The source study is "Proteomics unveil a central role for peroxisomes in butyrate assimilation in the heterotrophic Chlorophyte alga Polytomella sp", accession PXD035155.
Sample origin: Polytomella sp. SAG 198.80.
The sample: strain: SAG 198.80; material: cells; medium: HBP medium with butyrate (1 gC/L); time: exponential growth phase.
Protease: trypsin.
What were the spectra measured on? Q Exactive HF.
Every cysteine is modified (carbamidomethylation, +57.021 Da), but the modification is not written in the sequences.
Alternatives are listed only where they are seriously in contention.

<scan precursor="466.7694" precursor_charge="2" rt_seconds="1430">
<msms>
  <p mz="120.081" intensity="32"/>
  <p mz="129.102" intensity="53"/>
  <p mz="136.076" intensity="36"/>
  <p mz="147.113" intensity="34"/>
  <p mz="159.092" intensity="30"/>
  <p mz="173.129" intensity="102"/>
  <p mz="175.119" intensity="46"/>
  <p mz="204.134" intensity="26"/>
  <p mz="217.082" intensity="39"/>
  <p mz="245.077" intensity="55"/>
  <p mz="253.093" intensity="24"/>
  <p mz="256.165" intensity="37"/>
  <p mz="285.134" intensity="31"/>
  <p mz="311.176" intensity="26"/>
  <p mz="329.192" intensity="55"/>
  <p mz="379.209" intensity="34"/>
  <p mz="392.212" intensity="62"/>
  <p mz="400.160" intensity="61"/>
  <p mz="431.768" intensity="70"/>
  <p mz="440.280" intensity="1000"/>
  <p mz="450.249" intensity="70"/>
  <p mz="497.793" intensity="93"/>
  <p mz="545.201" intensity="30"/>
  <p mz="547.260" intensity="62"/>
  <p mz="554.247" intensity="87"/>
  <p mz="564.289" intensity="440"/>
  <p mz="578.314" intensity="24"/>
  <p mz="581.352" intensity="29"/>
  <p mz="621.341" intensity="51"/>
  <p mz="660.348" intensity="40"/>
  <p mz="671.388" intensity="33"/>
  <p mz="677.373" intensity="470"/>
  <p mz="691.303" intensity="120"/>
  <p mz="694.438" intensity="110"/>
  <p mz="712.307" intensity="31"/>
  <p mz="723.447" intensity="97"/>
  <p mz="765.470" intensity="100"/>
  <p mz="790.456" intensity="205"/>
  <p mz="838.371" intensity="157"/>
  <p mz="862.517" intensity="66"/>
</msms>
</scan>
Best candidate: AALLNAGFR [99%]
Modified residues: none; Calculated monoisotopic mass: 931.5240 Da; Precursor error: +0.3 ppm; Explained intensity: 34%; Backbone bonds with an ion: 6 of 8; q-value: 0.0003; Observed mass: 931.524 Da
Ion assignments: [(120.08, "immonium F"), (175.12, "y1"), (256.17, "b3"), (379.21, "y3"), (450.25, "y4"), (547.26, "y5-NH3"), (564.29, "y5"), (660.35, "y6-NH3"), (677.37, "y6"), (790.46, "y7")]